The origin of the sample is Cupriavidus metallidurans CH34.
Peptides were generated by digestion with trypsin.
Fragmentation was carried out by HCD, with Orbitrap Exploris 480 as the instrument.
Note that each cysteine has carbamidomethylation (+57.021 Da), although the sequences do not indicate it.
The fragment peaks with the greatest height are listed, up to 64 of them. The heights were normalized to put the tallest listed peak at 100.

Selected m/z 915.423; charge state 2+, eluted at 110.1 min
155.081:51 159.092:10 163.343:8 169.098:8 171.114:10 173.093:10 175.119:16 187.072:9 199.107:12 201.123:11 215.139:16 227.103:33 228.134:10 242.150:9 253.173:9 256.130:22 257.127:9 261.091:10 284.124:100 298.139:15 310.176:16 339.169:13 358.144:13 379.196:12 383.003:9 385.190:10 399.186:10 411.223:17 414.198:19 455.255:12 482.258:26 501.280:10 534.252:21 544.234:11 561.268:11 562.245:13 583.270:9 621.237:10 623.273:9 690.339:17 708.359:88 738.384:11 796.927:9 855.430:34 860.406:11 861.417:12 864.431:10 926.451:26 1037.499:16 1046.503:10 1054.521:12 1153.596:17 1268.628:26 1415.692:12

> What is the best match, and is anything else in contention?
GPEMFDVQAFPEATYK
How sure: 0.99

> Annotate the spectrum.
310.176 (y(2)), 411.223 (y(3)), 482.258 (y(4)), 708.359 (y(6)), 855.430 (y(7)), 926.451 (y(8)), 1054.521 (y(9)), 1153.596 (y(10)), 1268.628 (y(11)), 1415.692 (y(12)), 155.081 (b(2)), 284.124 (b(3)), 690.339 (y(6)-H2O), 1037.499 (y(9)-NH3), 256.130 (a(3)), 173.093 (internal AT), 199.107 (internal PE-CO), 227.103 (internal PE), 228.134 (internal VQ), 261.091 (internal EM), 298.139 (internal PEA), 358.144 (internal PEM), 399.186 (internal PEAT), 414.198 (internal DVQA)

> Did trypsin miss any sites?
Count: 0.

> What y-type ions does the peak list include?
y2, y3, y4, y6, y7, y8, y9, y10, y11 and y12.

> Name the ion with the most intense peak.
For m/z 284.124, the assignment is b(3): the first 3 residues (GPE), charge 1+.

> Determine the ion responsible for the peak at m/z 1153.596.
The peak at m/z 1153.596 is the ion y(10), which here means the last 10 residues (VQAFPEATYK), charge 1+.